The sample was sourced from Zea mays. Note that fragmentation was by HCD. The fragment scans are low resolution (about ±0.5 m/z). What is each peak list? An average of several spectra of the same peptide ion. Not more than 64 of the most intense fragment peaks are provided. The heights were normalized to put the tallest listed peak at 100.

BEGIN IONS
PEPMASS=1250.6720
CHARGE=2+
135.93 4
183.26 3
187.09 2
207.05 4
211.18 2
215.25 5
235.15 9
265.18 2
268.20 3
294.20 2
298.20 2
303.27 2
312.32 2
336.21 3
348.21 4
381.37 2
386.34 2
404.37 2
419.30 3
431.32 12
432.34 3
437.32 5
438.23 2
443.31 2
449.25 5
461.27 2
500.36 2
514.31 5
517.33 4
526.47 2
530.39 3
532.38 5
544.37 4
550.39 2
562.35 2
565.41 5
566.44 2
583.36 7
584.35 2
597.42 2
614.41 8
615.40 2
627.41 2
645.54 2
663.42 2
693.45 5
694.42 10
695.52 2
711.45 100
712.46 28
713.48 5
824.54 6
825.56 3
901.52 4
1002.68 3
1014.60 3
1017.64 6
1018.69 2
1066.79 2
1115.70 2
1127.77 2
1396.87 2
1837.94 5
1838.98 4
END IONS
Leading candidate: YALTITPLTMSLEELLPPNQQK
Conf.: highly likely, 90%
PTMs: none
Explained intensity: 67%
Bond coverage: 9 of 21
Ion assignments:
| m/z | ion |
|---|---|
| 235.15 | b(2) |
| 348.21 | b(3) |
| 386.34 | y(3)-NH3 |
| 431.32 | b(4)-H2O |
| 432.34 | b(4)-H2O isotope |
| 449.25 | b(4) |
| 500.36 | y(4)-NH3 |
| 517.33 | y(4) |
| 544.37 | b(5)-H2O |
| 562.35 | b(5) |
| 597.42 | y(5)-NH3 |
| 614.41 | y(5) |
| 615.40 | y(5) isotope |
| 645.54 | b(6)-H2O |
| 663.42 | b(6) |
| 693.45 | y(6)-H2O |
| 694.42 | y(6)-NH3 |
| 695.52 | y(6)-NH3 isotope |
| 711.45 | y(6) |
| 712.46 | y(6) isotope |
| 824.54 | y(7) |
| 825.56 | y(7) isotope |
| 1017.64 | y(18)-H2O²⁺ |
| 1837.94 | y(16) |
| 1838.98 | y(16) isotope |